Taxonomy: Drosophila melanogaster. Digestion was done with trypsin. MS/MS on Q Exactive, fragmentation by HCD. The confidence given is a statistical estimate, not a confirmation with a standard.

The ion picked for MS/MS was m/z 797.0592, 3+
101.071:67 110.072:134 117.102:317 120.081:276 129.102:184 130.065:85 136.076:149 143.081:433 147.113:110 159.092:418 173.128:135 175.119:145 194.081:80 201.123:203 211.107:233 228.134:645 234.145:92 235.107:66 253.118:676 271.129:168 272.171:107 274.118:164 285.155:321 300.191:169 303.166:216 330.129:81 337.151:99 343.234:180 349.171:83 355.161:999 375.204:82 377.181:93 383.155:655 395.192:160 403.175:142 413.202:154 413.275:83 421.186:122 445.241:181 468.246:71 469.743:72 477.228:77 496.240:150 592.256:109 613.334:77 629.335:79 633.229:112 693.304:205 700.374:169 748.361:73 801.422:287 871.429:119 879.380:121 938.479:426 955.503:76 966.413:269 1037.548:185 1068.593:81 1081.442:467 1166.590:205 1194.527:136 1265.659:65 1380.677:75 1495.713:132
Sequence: VQFSWFVDDVEVHTAQTQPR
Posterior probability: 99%
Alternatives: none
Chemical formula: C108H157N29O33 | Calculated mass: 2388.1499 Da | Bond coverage: 14 of 19 | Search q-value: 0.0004 | Peptide ends: one end was not made by the enzyme | Residues whose order the peaks leave open: V1-Q2, S4-W5, F6-V7, Q16-Q18
Fragment assignments:
mz,ion
228.134,b2
938.479,y8
159.092,W immonium
801.422,y7
120.081,F immonium
211.107,b2-NH3
1166.590,y10
1037.548,y9
700.374,y6
175.119,y1
403.175,internal-FSW-H2O
110.072,H immonium
1495.713,y13
421.186,internal-FSW
871.429,y15^2
272.171,y2
375.204,b3
330.129,internal-VDD
629.335,y5
1380.677,y12
748.361,y13^2
469.743,y8^2
101.071,Q immonium
1265.659,y11